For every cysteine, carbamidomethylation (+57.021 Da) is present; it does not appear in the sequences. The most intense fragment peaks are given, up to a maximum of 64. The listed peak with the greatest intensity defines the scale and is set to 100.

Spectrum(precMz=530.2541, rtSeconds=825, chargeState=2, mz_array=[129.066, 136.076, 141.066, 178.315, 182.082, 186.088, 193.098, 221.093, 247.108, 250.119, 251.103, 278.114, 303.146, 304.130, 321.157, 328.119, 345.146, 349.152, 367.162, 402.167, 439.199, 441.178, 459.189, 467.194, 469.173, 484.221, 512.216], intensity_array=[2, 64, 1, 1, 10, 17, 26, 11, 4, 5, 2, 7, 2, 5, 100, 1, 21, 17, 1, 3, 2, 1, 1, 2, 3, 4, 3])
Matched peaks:
y1: 182.082
y2: 345.146
y3: 402.167
y4: 459.189
y4-H2O: 441.178
int GGY: 278.114
imm Y: 136.076
Proposed peptide: SLLTGEGGYY [85%]; other [15%]
Chemical formula: C48H70N10O17 | Mass error: +1.5 ppm | Matched intensity: 34% | Backbone bonds with an ion: 4 of 9 | Stretches of unproven order: S1-E6

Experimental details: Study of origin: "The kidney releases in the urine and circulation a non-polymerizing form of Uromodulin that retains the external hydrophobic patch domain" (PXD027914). Species sampled: Homo sapiens. Conditions of this sample: method: Orbitrap Fusion Lumos, chymotrypsin digest, EThcD. The digest was prepared with chymotrypsin. Fragmentation was done with HCD.